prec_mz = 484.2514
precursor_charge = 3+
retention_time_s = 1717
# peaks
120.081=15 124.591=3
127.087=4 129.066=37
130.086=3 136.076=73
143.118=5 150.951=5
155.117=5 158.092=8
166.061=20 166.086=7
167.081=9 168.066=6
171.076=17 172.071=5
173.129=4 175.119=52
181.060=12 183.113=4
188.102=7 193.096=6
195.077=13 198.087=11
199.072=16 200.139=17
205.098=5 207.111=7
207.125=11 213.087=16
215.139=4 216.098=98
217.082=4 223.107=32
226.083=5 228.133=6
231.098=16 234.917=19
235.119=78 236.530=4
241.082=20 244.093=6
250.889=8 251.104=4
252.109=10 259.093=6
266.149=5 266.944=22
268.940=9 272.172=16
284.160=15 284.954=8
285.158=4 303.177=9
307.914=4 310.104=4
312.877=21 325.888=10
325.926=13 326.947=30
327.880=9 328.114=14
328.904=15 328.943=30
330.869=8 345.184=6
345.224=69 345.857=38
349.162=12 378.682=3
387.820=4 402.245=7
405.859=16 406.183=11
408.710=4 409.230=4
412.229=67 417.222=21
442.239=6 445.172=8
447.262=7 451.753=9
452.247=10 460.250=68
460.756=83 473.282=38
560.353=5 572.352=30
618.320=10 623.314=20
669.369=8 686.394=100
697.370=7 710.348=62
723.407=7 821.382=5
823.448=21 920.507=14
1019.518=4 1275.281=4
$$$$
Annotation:
- y1 +R, 175.119
- y2 +Q, 303.177
- y3 +V, 402.245
- y4 +A, 473.282
- y5 +V, 572.352
- y6 +N, 686.394
- y7 +H, 823.448
- y7^2, 412.229
- y8 +P, 920.507
- y8^2, 460.756
- b2 +TN, 216.098
- y1-NH3, 158.092
- y6-NH3, 669.369
- y8-NH3^2, 452.247
- b2-H2O, 198.087
- b2-NH3, 199.072
- a2, 188.102
- internal NVA, 285.158
- internal PHN, 349.162
Match: TNISDPHNVAVQR (prob. 99%)
Theoretical neutral mass: 1449.7324 Da
Matched intensity: 34%
Backbone bonds with an ion: 9 of 12
Stretches of unproven order: T1-N2, I3-D5
Another precursor seems to contribute: EESYDGIR/2 at m/z 484.72, with b2 259.093, y3 345.224, y4 460.250, y5 623.314, y6 710.348

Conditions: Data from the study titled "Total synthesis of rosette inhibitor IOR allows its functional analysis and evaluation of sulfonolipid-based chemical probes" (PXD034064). The study examines the function and protein binding partners of the bacterial sulfonolipid IOR-1A, an inhibitor of rosette formation in the choanoflagellate Salpingoeca rosetta. Synthetic photoaffinity IOR probes were applied to live cells or lysates of S. rosetta and of the bacteria Algoriphagus machipongonensis and Echinicola pacifica. After UV crosslinking, probe-bound proteins were enriched and identified by chemical proteomics. Proteins were proteolysed with trypsin.